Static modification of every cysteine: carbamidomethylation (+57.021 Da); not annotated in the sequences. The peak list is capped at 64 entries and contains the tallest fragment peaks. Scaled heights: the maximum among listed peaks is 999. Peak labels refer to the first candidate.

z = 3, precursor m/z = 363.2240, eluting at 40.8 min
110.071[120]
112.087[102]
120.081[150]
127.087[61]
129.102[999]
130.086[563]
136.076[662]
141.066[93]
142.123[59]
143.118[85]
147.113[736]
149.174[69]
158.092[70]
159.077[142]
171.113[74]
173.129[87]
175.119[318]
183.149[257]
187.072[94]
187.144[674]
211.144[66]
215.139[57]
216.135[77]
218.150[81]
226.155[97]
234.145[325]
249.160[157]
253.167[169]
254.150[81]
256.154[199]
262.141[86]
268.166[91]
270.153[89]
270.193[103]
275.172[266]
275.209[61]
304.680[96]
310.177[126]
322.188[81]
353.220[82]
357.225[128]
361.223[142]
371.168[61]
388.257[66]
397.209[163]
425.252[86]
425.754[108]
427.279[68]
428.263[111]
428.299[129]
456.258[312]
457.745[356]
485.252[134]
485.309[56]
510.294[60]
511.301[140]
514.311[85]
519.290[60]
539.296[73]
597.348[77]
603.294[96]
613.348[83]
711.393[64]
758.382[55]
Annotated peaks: 147.113 (y1 +K) | 519.290 (y4 +DRT) | 270.193 (b2 +RI) | 357.225 (b3 +S) | 129.102 (y1-H2O) | 130.086 (y1-NH3) | 253.167 (b2-NH3) | 127.087 (b2-NH3^2) | 112.087 (Imm-R-NH3)
Best candidate: RISVLDRTK
Estimated probability: 0.95
Modifications: none
Molecular formula: C46H86N16O14
Mass error: -0.7 ppm
Bonds covered: 4 of 8
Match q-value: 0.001
Source protein: Pyruvate:ferredoxin (Flavodoxin) oxidoreductase (nifJ, A0A3P1VZP4)
Precursor neutral mass: 1086.650 Da
Stretches of unproven order: R1-I2, V4-L5, D6-T8

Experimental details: Species sampled: Fusobacterium nucleatum subsp. nucleatum ATCC 23726. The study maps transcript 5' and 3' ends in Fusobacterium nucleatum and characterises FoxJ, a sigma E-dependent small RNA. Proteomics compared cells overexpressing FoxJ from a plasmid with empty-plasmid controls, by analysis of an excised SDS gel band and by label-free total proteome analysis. Sample conditions: strain: ATCC 23726; material: cells; genome: NZ_CP028109.1. The protein sample was treated with trypsin for digestion. Acquisition: HCD on Orbitrap Fusion.